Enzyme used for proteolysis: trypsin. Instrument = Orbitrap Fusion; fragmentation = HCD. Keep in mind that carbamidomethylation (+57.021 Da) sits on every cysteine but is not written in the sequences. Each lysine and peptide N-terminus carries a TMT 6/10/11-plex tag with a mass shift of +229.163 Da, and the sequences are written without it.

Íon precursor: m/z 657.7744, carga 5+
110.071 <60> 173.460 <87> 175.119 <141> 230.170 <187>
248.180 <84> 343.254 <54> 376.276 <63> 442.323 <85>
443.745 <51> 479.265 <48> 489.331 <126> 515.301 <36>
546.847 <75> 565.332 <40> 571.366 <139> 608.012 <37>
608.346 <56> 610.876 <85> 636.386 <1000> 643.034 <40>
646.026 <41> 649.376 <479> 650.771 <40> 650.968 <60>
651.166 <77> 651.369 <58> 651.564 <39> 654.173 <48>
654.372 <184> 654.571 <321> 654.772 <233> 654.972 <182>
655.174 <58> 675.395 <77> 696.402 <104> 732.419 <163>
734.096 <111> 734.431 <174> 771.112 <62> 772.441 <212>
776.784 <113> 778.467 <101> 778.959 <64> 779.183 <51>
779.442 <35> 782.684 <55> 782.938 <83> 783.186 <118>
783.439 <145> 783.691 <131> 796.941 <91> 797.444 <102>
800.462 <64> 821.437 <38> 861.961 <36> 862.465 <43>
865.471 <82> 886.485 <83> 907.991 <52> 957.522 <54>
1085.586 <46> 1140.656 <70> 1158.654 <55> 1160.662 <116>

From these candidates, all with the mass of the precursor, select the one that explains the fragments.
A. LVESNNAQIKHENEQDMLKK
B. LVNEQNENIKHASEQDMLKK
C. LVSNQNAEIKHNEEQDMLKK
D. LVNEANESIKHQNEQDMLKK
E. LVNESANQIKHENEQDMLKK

Candidate A. b and y ions with a match: 22 for A, 8 for B, 14 for C, 12 for D and 19 for E.

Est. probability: 99%
Ions assigned:
- immonium H, 110.071
- intact tag, 230.170
- b1+, 343.254
- y1+, 376.276
- b2+, 442.323
- y4++, 489.331
- y5++, 546.847
- b3+, 571.366
- b12+++, 608.012
- b12+++ iso1, 608.346
- y6++, 610.876
- b13+++, 646.026
- prec-H2O^5, 654.173
- prec-NH3^5, 654.372
- prec-NH3^5 iso1, 654.571
- prec-NH3^5 iso2, 654.772
- prec-NH3^5 iso3, 654.972
- y7++, 675.395
- y11+++, 696.402
- y8++, 732.419
- y12+++, 734.096
- y12+++ iso1, 734.431
- b5+, 772.441
- y13+++, 776.784
- b10++, 778.467
- y9++, 796.941
- y9++ iso1, 797.444
- y14+++, 800.462
- y10++, 865.471
- b6+, 886.485
- b7+, 957.522
- b8+, 1085.586